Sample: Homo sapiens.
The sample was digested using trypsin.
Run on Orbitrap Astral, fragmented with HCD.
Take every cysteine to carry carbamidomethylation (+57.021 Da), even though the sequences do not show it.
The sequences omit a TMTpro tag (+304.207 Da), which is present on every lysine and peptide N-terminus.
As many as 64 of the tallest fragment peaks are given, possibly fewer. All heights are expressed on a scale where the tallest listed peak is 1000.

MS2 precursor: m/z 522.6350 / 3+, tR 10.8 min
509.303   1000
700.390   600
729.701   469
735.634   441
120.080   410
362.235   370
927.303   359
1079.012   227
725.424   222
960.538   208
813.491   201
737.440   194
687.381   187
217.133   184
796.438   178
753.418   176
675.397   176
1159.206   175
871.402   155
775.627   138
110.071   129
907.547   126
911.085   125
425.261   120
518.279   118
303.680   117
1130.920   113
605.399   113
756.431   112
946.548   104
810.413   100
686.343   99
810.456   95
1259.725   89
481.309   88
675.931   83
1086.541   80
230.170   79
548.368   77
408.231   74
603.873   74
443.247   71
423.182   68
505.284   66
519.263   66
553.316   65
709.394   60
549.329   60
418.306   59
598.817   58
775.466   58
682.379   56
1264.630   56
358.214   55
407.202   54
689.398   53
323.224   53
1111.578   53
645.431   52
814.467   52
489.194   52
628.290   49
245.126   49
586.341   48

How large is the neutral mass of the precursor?
M = (m/z − 1.00728) × 3 = 1564.883 Da.

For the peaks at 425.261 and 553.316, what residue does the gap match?
The gap amounts to 128.055; the matching residue is glutamine (Q) at residue mass 128.059.

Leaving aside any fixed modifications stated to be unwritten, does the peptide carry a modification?
No, nothing to report.

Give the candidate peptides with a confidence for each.
1. GFPFLFQHIR (99%)

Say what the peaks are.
{"110.071": "immonium H", "120.080": "immonium F", "358.214": "PFL internal", "362.235": "b1", "408.231": "y3-NH3", "425.261": "y3", "481.309": "a2", "509.303": "b2", "553.316": "y4", "687.381": "b9-H2O²⁺", "700.390": "y5", "725.424": "a4", "753.418": "b4", "796.438": "y6-NH3", "960.538": "y7"}